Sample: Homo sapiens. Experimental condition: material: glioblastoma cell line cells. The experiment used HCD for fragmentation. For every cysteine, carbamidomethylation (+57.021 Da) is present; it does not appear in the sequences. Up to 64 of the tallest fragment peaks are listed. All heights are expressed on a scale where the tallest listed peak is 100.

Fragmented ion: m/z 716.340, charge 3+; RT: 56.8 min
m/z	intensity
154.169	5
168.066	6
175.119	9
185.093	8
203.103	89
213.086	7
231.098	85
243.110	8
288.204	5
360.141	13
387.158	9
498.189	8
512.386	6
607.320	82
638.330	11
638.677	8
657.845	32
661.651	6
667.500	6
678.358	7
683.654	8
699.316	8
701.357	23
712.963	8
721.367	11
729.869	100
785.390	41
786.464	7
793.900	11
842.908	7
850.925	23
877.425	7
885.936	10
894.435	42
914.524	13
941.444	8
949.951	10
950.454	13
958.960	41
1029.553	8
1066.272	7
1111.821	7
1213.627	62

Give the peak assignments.
175.119 = y1 | 185.093 = int. PS | 203.103 = a2 | 213.086 = b2-H2O | 231.098 = b2 | 243.110 = int. NQ | 288.204 = y2 | 360.141 = b3 | 607.320 = y10++ | 657.845 = y11++ | 701.357 = y12++ | 729.869 = y13++ | 785.390 = y14-NH3++ | 786.464 = y6 | 793.900 = y14++ | 850.925 = y15++ | 885.936 = y16-NH3++ | 894.435 = y16++ | 914.524 = y7 | 949.951 = y17-H2O++ | 950.454 = y17-NH3++ | 958.960 = y17++ | 1029.553 = y8 | 1213.627 = y10

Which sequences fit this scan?
TEESNQGSTPSDQQQNKLR [secure, 99%]

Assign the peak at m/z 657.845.
It is y11++ at m/z 657.845: the last 11 residues (TPSDQQQNKLR), charge 2+.

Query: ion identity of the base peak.
Ion: y13++. m/z: 729.869. Corresponds to the last 13 residues (GSTPSDQQQNKLR), charge 2+.